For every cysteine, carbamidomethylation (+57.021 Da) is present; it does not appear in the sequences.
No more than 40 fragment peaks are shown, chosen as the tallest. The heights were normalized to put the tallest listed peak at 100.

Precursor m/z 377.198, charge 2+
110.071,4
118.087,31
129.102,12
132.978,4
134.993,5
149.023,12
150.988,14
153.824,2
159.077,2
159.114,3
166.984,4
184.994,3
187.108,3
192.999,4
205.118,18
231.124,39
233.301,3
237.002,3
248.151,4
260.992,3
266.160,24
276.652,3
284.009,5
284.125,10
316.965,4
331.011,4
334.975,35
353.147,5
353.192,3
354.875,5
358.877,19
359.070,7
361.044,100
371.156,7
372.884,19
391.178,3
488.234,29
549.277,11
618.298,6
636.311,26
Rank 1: KHPDASV
Confidence in the match: probable, 90%
Modified residues: none | Elemental formula: C32H52N10O11 | Theoretical neutral mass: 752.3817 Da | Intensity explained: 36% | Bonds covered: 4 of 6 | Protein: High mobility group protein B1 (HMGB1, P09429) | Protein's organism: Homo sapiens | Neutral mass: 752.381 Da | Residues whose order the peaks leave open: K1-H2, D4-A5
Fragment annotation:
m/z 110.07: H immonium
m/z 118.09: y1
m/z 187.11: y2-H2O
m/z 205.12: y2
m/z 248.15: b2-H2O
m/z 266.16: b2
m/z 284.13: int(PDA)
m/z 371.16: int(PDAS)
m/z 391.18: y4
m/z 488.23: y5
m/z 549.28: b5
m/z 618.30: b6-H2O
m/z 636.31: b6

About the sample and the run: Organism of origin: Homo sapiens. Fragmentation was carried out by HCD.